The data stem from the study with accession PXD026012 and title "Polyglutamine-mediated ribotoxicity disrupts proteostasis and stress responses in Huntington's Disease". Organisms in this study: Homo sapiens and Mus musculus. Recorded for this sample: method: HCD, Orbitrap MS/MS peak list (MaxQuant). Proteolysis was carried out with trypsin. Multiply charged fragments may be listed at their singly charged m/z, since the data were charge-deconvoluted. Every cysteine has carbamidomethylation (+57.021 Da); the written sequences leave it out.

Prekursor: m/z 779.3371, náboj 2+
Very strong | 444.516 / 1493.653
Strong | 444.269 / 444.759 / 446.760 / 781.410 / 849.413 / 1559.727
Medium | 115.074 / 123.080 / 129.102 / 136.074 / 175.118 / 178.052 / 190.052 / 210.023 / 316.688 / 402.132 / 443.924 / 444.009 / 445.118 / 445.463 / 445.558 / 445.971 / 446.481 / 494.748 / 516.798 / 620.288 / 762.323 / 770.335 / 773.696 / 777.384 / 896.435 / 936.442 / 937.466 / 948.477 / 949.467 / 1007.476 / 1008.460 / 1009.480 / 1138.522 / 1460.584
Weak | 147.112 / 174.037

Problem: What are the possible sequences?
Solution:
1. [+42.0106]-M[+15.9949]ETMASPGKDNYR - 0.99

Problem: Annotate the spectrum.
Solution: 175.118 y1+; 849.413 y7+; 936.442 y8+; 1007.476 y9+; 1138.522 y10+; 620.288 y11++; 190.052 b1+; 402.132 b3-H2O+; 136.074 Imm-Y